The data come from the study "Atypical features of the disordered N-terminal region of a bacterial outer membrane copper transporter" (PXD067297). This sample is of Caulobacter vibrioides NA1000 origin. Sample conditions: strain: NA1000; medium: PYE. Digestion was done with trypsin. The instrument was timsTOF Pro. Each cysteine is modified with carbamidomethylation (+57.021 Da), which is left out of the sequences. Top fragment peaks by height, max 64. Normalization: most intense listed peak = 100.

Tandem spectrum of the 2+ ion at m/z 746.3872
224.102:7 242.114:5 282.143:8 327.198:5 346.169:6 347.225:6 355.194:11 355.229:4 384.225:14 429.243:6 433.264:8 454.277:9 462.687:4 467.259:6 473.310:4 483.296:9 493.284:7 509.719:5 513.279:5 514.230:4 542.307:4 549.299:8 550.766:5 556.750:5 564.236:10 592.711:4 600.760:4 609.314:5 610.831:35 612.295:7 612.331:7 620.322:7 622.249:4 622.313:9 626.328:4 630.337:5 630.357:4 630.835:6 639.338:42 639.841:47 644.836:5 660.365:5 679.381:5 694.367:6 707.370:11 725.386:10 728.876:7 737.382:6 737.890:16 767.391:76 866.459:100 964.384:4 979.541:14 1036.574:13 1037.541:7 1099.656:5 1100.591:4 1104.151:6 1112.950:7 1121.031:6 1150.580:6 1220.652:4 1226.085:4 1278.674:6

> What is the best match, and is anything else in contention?
DVGPSGIVFASDSLK
Assignment confidence: firm, 99%

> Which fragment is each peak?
{"224.10": "int(GPS-18)", "242.11": "int(GPS)", "347.23": "y3", "355.19": "int(PSGI)", "610.83": "y12(2+)", "620.32": "y6", "630.34": "y13-18(2+)", "630.84": "y13-17(2+)", "639.34": "y13(2+)", "639.84": "y13(2+) iso1", "707.37": "b8-18", "725.39": "b8", "737.38": "precursor-18(2+)", "767.39": "y7", "866.46": "y8", "979.54": "y9", "1036.57": "y10", "1220.65": "y12"}

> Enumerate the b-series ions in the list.
b8.

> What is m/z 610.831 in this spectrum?
The annotation at m/z 610.831 is y12(2+), which stands for the last 12 residues (PSGIVFASDSLK), charge 2+.

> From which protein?
Acylamino-acid-releasing enzyme (CCNA_02065, A0A0H3C9P9), residues 391 to 405.